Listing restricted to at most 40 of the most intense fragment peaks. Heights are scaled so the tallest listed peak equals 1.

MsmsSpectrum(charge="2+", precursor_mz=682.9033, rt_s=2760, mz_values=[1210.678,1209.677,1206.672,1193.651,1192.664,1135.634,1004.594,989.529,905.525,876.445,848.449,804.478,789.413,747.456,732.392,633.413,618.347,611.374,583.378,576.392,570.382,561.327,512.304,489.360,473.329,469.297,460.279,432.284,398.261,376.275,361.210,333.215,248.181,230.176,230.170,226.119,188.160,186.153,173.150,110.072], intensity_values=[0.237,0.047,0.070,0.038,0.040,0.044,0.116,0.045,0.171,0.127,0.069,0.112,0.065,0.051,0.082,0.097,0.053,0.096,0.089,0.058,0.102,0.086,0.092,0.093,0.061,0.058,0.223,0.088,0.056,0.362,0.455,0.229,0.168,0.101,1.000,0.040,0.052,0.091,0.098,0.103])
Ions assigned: 376.275 y_1+, 489.360 y_2+, 576.392 y_3+, 633.413 y_4+, 747.456 y_5+, 804.478 y_6+, 905.525 y_7+, 1004.594 y_8+, 361.210 b_1+, 460.279 b_2+, 561.327 b_3+, 618.347 b_4+, 732.392 b_5+, 789.413 b_6+, 876.445 b_7+, 989.529 b_8+, 333.215 a_1+, 432.284 a_2+, 848.449 a_7+, 230.170 intact tag
Leading candidate: [TMT6plex]-MVTGNGSLK[TMT6plex], probability 99%
Calculated mass: 1363.7899 Da; Source protein: DNA mismatch repair protein Msh6 (MSH6, P52701); Neutral mass: 1363.792 Da; Order taken from the database: none

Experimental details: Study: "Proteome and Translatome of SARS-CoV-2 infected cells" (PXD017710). Taxon: Homo sapiens. Experimental condition: run type: fraction series; material: cells; fraction: 6. The digestion used trypsin. Acquisition: HCD on Q Exactive HF.